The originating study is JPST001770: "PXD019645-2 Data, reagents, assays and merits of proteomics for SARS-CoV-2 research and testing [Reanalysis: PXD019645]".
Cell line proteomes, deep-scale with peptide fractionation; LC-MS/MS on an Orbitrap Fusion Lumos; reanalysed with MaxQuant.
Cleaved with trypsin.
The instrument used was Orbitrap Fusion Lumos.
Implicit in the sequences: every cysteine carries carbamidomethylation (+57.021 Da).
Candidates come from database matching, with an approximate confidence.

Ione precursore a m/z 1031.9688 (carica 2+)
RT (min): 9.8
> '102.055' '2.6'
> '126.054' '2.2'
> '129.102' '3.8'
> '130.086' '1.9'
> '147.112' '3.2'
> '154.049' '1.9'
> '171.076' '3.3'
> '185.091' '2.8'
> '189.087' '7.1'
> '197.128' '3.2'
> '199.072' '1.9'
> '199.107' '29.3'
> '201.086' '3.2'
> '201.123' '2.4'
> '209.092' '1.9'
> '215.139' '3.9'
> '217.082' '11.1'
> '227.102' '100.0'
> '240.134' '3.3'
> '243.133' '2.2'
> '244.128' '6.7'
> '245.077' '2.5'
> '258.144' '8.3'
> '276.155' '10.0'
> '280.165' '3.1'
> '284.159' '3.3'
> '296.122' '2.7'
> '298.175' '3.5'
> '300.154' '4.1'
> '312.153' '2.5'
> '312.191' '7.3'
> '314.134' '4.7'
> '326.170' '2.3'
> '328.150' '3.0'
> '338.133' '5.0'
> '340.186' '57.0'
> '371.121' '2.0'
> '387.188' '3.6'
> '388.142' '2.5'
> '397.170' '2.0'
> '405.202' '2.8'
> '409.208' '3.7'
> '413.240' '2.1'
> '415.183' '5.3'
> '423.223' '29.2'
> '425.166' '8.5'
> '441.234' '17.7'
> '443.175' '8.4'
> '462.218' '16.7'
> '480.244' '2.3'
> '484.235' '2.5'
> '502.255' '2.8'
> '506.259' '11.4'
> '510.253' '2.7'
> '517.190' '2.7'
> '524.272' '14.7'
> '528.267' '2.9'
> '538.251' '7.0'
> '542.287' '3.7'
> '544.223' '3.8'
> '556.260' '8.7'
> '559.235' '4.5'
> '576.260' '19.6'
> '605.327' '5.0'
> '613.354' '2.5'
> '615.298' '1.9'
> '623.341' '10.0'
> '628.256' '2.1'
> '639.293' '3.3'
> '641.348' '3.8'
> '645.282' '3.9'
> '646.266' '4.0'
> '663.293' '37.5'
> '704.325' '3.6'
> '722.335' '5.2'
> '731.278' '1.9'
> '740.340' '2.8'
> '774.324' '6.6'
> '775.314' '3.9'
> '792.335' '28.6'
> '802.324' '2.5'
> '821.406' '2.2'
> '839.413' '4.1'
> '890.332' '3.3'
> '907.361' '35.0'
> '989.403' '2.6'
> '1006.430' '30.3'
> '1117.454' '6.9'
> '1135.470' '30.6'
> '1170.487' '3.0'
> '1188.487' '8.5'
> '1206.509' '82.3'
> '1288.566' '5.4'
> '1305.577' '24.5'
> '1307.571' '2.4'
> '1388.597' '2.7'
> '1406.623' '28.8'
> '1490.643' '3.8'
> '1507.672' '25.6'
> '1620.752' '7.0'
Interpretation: SEPELTTVAEVDESNGEEK, 99%
Modified residues: none
Chemical formula: C84H135N21O39
Monoisotopic mass: 2061.9226 Da
Intensity explained: 79%
Cleavages seen: 16 of 18
Precursor neutral mass: 2061.923 Da
Ion assignments: E immonium = 102.055 | y1-H2O = 129.102 | y1-NH3 = 130.086 | y1 = 147.112 | a2 = 189.087 | int. LT-H2O = 197.128 | b2-H2O = 199.072 | int. EP-CO = 199.107 | int. AE = 201.086 | int. TV = 201.123 | int. EP-H2O = 209.092 | int. LT = 215.139 | b2 = 217.082 | int. EP = 227.102 | int. EL = 243.133 | int. DE = 245.077 | y2-H2O = 258.144 | y2 = 276.155 | b3-H2O = 296.122 | int. VAE = 300.154 | b3 = 314.134 | int. PEL = 340.186 | y3-H2O = 387.188 | int. ESNG = 388.142 | a4 = 415.183 | b4-H2O = 425.166 | int. PELT = 441.234 | b4 = 443.175 | y4 = 462.218 | a5 = 528.267 | b5-H2O = 538.251 | b5 = 556.260 | y5-NH3 = 559.235 | y5 = 576.260 | b6-H2O = 639.293 | int. PELTTV = 641.348 | y6-H2O = 645.282 | y6-NH3 = 646.266 | y6 = 663.293 | b7-H2O = 740.340 | y7-H2O = 774.324 | y7-NH3 = 775.314 | y7 = 792.335 | b8-H2O = 839.413 | y8-NH3 = 890.332 | y8 = 907.361 | y9-NH3 = 989.403 | y9 = 1006.430 | y10-H2O = 1117.454 | y10 = 1135.470 | y11 = 1206.509 | y12 = 1305.577 | y13 = 1406.623 | y14-NH3 = 1490.643 | y14 = 1507.672 | y15 = 1620.752